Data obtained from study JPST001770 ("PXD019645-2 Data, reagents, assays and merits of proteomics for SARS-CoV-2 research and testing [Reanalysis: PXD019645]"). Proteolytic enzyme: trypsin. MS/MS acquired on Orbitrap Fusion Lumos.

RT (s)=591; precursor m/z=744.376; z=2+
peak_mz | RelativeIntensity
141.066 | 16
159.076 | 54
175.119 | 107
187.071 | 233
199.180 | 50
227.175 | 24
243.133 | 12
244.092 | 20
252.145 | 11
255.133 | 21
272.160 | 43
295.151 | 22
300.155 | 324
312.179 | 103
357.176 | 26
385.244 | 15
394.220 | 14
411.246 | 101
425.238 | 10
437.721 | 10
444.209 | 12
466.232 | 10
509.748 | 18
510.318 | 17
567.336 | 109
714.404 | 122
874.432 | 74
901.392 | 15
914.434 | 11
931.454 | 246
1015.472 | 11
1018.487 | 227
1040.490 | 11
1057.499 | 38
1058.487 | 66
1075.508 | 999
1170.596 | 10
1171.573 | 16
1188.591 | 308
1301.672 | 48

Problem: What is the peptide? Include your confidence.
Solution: GELLGSGC(+57.02)FGVVHR (very high, 99%)

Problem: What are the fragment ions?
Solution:
159.076 a2
175.119 y1
187.071 b2
199.180 int(LL-28)
227.175 int(LL)
243.133 int(EL)
272.160 a3
295.151 y2-17
300.155 b3
312.179 y2
394.220 y3-17
411.246 y3
437.721 y7(2+)
466.232 y8(2+)
509.748 y9(2+)
510.318 y4
567.336 y5
714.404 y6
874.432 y7
914.434 y8-17
931.454 y8
1018.487 y9
1057.499 y10-18
1058.487 y10-17
1075.508 y10
1171.573 y11-17
1188.591 y11
1301.672 y12

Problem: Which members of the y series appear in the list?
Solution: y1, y2, y3, y4, y5, y6, y7, y8, y9, y10, y11 and y12.

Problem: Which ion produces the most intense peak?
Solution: Peak m/z 1075.508 -> y10: the last 10 residues (GSGCFGVVHR), charge 1+.